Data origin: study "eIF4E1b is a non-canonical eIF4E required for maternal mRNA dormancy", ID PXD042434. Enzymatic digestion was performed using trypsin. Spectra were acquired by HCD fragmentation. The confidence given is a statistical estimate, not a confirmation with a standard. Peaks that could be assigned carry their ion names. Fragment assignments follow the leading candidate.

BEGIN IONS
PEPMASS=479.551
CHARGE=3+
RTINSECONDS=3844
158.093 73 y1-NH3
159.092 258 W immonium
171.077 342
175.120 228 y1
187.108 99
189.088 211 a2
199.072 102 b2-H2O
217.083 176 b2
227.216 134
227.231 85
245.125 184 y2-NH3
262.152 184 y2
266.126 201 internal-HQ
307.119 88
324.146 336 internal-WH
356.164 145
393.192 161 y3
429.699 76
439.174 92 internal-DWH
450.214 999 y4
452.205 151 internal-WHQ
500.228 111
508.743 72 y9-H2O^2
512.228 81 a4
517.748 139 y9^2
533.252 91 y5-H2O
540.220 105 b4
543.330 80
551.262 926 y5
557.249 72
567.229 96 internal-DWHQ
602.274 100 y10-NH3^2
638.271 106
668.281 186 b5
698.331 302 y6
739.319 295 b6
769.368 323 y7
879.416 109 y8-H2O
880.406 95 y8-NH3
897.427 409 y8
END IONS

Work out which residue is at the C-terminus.
It is arginine (R).

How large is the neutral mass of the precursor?
The calculation (m/z − 1.00728) × 3 returns 1435.631 Da.

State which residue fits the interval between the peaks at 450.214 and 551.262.
Gap of 101.048 observed, consistent with residue mass 101.048 for threonine (T).

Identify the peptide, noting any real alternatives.
TDWHQAFTGMSR
Estimated confidence: confident, 99%

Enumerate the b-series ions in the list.
b2, b4, b5 and b6.